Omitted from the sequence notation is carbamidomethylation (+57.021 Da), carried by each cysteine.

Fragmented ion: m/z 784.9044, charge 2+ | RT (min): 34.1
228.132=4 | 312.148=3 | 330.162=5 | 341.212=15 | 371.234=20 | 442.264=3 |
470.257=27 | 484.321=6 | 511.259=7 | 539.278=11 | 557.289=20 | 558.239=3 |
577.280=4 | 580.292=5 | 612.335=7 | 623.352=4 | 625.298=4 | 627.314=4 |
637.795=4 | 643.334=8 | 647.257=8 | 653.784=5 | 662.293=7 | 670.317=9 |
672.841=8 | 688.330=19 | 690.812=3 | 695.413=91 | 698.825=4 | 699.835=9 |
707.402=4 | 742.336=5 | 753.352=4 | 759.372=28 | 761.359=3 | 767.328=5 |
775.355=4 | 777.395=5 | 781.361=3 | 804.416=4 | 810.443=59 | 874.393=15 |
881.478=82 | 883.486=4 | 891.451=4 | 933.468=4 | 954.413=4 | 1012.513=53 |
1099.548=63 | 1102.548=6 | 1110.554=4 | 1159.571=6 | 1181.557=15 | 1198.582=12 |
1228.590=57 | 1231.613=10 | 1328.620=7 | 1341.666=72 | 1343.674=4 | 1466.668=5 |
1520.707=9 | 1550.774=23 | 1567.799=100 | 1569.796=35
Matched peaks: 228.132 -> b2 | 330.162 -> internal LES | 341.212 -> b3 | 371.234 -> y3 | 442.264 -> a4 | 470.257 -> b4 | 484.321 -> y4 | 539.278 -> b5-H2O | 557.289 -> b5 | 670.317 -> b6-H2O | 688.330 -> b6 | 695.413 -> y6 | 742.336 -> b7-NH3 | 759.372 -> b7 | 810.443 -> y7 | 874.393 -> b8 | 881.478 -> y8 | 954.413 -> b9-NH3 | 1012.513 -> y9 | 1099.548 -> y10 | 1181.557 -> b11-NH3 | 1198.582 -> b11 | 1228.590 -> y11 | 1341.666 -> y12
Sequences that fit:
#1 NILESMADPNLPVR 99%
Modified residues: none; Precursor error: -5.5 ppm; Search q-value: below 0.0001

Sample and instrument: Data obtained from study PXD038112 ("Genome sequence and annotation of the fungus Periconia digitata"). Taxon: Periconia digitata. Conditions of this sample: strain: Y3 (CNCM I-4278); material: mycelium. Peptides were produced with trypsin as the protease. Spectra were acquired on timsTOF Pro.